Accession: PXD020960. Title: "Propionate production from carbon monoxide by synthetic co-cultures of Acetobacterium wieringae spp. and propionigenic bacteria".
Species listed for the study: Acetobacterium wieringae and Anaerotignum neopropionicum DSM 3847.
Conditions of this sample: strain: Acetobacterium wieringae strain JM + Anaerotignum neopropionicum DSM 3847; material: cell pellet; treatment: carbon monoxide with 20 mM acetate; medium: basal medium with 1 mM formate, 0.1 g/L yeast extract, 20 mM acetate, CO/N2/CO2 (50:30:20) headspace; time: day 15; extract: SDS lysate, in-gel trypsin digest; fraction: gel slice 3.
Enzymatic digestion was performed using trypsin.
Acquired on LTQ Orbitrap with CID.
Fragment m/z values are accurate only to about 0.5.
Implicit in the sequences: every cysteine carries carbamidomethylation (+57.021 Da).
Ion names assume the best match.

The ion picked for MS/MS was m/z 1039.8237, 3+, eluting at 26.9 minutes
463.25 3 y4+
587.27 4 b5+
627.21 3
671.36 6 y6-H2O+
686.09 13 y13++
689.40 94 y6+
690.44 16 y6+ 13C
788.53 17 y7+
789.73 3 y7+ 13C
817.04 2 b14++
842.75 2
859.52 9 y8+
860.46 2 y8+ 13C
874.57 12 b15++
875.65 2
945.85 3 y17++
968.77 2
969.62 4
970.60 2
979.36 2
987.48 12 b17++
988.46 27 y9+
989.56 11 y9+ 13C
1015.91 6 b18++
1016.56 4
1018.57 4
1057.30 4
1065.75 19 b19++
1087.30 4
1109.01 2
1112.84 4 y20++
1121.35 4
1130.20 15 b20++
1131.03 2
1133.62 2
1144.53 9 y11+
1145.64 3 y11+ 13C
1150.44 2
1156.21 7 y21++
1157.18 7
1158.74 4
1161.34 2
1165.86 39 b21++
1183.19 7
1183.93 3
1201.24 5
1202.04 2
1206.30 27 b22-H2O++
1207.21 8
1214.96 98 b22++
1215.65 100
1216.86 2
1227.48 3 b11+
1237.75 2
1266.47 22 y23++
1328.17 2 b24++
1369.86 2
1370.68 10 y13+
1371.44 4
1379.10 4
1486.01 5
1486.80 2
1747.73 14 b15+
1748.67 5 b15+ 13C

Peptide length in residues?
Number of residues: 28.

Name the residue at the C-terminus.
K, lysine.

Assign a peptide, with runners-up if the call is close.
LVM(ox)NLGYSHPVEM(ox)EDPEGVEAVPETNTK (high, 99%)

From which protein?
Large ribosomal subunit protein uL6 (rplF, A0A1F2PM65, Acetobacterium wieringae), residues 103 to 130.

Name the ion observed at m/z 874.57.
The ion b15++ accounts for m/z 874.57: the first 15 residues (LVMNLGYSHPVEMED), charge 2+.